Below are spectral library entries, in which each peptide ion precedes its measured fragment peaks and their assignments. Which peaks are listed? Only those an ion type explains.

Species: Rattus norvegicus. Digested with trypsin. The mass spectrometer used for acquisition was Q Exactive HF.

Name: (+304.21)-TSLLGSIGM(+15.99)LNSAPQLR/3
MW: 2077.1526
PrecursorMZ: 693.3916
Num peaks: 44
171.1127 4 int LG
173.1283 8 int SL-CO
175.1188 20 y1
201.1233 6 int SL
205.0640 20 int GM(+15.99)
226.1185 12 int PQ
228.1342 5 int LN
288.2029 5 y2
305.2144 21 intact tag
315.1654 5 int LNS
318.1479 5 int IGM(+15.99)
406.2620 10 b1
475.2840 5 b2-H2O
493.2941 19 b2
496.2884 17 y4-NH3
513.3142 70 y4
578.3827 11 a3
584.3510 26 y5
588.3686 8 b3-H2O
606.3781 82 b3
671.3835 48 y6
691.4661 4 a4
719.4621 59 b4
768.3993 16 y7-NH3
776.4834 60 b5
785.4260 100 y7
835.5201 19 a6
845.5048 73 b6-H2O
863.5155 94 b6
881.4814 11 y8-NH3
898.5103 55 y8
948.6047 4 a7
958.5893 26 b7-H2O
976.6001 12 b7
981.5468 19 y9-CH4SO
1015.6102 13 b8-H2O
1033.6207 33 b8
1038.5687 76 y10-CH4SO
1045.5420 8 y9
1085.5413 4 y10-NH3
1102.5679 31 y10
1151.6526 6 y11-CH4SO
1180.6554 6 b9
1295.7059 9 y13-CH4SO
How sure: 99%

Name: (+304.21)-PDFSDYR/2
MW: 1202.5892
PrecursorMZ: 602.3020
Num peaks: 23
112.0867 2 Imm-R-NH3
120.0807 6 Imm-F
136.0756 11 Imm-Y
157.1083 1 y1-H2O
158.0922 5 y1-NH3
175.1187 18 y1
305.2141 6 intact tag
321.1555 9 y2-NH3
338.1819 100 y2
436.1811 1 y3-NH3
453.2086 1 y3
517.2937 13 b2
540.2411 1 y4
636.3671 1 a3
664.3618 4 b3
670.2816 1 y5-NH3
687.3093 25 y5
733.3851 1 b4-H2O
751.3941 3 b4
802.3373 1 y6
848.4095 2 b5-H2O
866.4205 34 b5
1203.5942 27 precursor
How sure: 99%

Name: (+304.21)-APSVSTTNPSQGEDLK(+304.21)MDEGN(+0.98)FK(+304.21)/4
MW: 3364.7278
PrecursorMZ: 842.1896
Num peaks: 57
120.0806 2 Imm-F
157.0970 4 int PS-CO
167.0813 6 int PS-H2O
185.0918 9 int PS
212.1028 2 int NP
216.0976 5 int TN
295.1399 6 int TNP-H2O
305.2141 9 intact tag
313.1505 6 int TNP
348.2562 5 a1
376.2512 41 b1
451.3195 19 y1
499.2154 3 int PSQGE
542.3256 18 b3-H2O
560.3359 37 b3
598.3882 30 y2
614.2421 5 int PSQGED
631.4095 11 a4
641.3937 16 b4-H2O
659.4049 60 b4
679.3795 3 int K(+304.21)MD
713.4154 7 y3
728.4259 28 b5-H2O
746.4363 40 b5
770.4366 24 y4
792.4614 3 int DLK(+304.21)M
819.4893 5 a6
829.4734 19 b6-H2O
847.4836 19 b6
881.4684 5 y5-H2O
899.4791 20 y5
903.4847 15 y10^2+
930.5207 27 b7-H2O
948.5320 13 b7
1014.5053 16 y6
1034.5812 4 a8
1044.5598 10 b8-H2O
1062.5747 38 b8
1095.0554 2 y14-H2O^2+
1145.5458 17 y7
1159.6281 11 b9
1229.6331 8 b10-NH3
1431.7411 2 b12
1577.8491 22 y8
1690.9316 27 y9
1787.9451 2 y10-H2O
1916.9948 3 y11-H2O
1935.0013 11 y11
1974.0122 6 y12-H2O
1992.0228 62 y12
2102.0735 2 y13-H2O
2120.0835 18 y13
2207.1138 23 y14
2286.1494 22 y15-H2O
2304.1653 100 y15
2400.1860 5 y16-H2O
2418.2083 8 y16
How sure: 99%

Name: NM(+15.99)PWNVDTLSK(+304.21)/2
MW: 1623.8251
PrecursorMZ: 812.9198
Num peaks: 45
159.0916 8 Imm-W
186.1236 3 int NV-CO
198.0872 5 b2-CH4SO
214.1184 2 int NV
245.0590 8 b2-NH3
256.1444 33 int PW-CO
262.0855 32 b2
284.1393 38 int PW
295.1399 5 b3-CH4SO
301.1295 7 int WN
305.2144 8 intact tag
359.1380 3 b3
398.1825 58 int PWN
431.1749 2 int M(+15.99)PW
451.3198 37 y1
481.2193 3 b4-CH4SO
497.2507 17 int PWNV
515.2250 2 int WNVD
517.2229 4 a4
528.1909 2 b4-NH3
538.3519 78 y2
545.2177 5 b4
612.2775 15 int PWNVD
642.2340 4 b5-NH3
651.4362 38 y3
659.2604 3 b5
673.3755 3 y9-H2O^2+
694.3306 4 b6-CH4SO
713.3260 3 int PWNVDT
734.4745 3 y4-H2O
741.3029 3 b6-NH3
752.4836 55 y4
758.3279 4 b6
849.4993 12 y5-H2O
867.5101 100 y5
948.5681 5 y6-H2O
966.5790 38 y6
1062.6115 5 y7-H2O
1063.5959 7 y7-NH3
1080.6223 47 y7
1248.6809 2 y8-H2O
1266.7015 9 y8
1345.7457 2 y9-H2O
1346.7292 9 y9-NH3
1363.7543 31 y9
How sure: 99%

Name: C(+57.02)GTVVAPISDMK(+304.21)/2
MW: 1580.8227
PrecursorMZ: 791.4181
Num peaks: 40
141.1020 1 int AP-CO
159.0763 1 int GT
169.0970 2 int AP
171.1491 1 int VV-CO
173.1283 2 int TV-CO
183.1490 6 int PI-CO
199.1438 2 int VV
201.1232 3 int TV
211.1440 3 int PI
218.0592 9 b2
282.1810 2 int API
291.1121 2 a3
300.1895 2 int TVV
301.0963 32 b3-H2O
305.2142 3 intact tag
319.1068 37 b3
357.2130 3 int GTVV
390.1801 8 a4
400.1646 22 b4-H2O
413.2022 3 int PISD
418.1751 13 b4
451.3196 19 y1
489.2486 5 a5
499.2331 6 b5-H2O
517.2435 4 b5
533.2996 2 y7^2+
560.2857 1 a6
570.2699 6 b6-H2O
582.3599 26 y2
588.2808 2 b6
697.3868 12 y3
766.4074 2 y4-H2O
784.4186 36 y4
897.5024 9 y5
976.5452 4 y6-H2O
994.5554 100 y6
1047.5813 2 y7-H2O
1065.5929 37 y7
1164.6614 13 y8
1263.7286 2 y9
How sure: 99%

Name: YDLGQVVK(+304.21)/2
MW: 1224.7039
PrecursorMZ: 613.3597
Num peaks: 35
136.0756 36 Imm-Y
143.1179 1 int LG-CO
171.1127 5 int LG
186.0871 18 int GQ
200.1392 3 int QV-CO
201.1232 8 int DL-CO
228.1341 2 int QV
229.1181 8 int DL
251.1025 14 a2
279.0974 34 b2
285.1557 7 int GQV
286.1396 4 int DLG
299.1712 17 int LGQ
305.2143 5 intact tag
374.1708 2 b3-H2O
392.1816 7 b3
398.2392 3 int LGQV
414.1980 5 int DLGQ
431.1920 3 b4-H2O
449.2025 4 b4
451.3195 76 y1
549.2670 1 a5
550.3880 100 y2
559.2509 2 b5-H2O
560.2346 2 b5-NH3
577.2614 5 b5
648.3303 2 a6
649.4564 50 y3
676.3309 2 b6
759.5042 1 y4-H2O
760.4883 6 y4-NH3
777.5145 6 y4
817.5096 6 y5-NH3
834.5359 20 y5
947.6191 2 y6
How sure: 99%